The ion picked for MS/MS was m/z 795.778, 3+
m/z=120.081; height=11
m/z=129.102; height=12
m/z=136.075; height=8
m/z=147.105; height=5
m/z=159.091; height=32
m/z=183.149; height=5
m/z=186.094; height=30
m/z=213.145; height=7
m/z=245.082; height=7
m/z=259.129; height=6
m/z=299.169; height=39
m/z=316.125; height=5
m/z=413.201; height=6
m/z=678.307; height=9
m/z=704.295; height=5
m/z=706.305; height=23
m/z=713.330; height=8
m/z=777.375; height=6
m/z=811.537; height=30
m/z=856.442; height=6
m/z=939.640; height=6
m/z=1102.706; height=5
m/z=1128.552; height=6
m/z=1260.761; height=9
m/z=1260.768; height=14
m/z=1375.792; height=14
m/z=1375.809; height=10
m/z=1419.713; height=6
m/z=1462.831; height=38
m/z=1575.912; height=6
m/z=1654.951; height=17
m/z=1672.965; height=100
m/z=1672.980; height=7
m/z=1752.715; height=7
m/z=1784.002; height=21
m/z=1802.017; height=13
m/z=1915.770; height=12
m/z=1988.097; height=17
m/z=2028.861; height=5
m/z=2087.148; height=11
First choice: NAIVWEPLSN[Deamidated]GTYKPTLVLLR
Conf.: secure
Mods: deamidation on N10; Elemental formula: C111H177N27O31; Calculated monoisotopic mass: 2384.3104 Da; Matched intensity: 65%; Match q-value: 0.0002
Annotation:
136.075 → Imm-Y
159.091 → Imm-W
299.169 → b3
413.201 → internal-PLSN[Deamidated]
811.537 → y7
939.640 → y8
1102.706 → y9
1260.768 → y11
1375.792 → y12
1462.831 → y13
1575.912 → y14
1654.951 → y15-H2O
1672.965 → y15
1784.002 → y16-H2O
1802.017 → y16
1988.097 → y17
2087.148 → y18

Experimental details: The sample was digested using trypsin.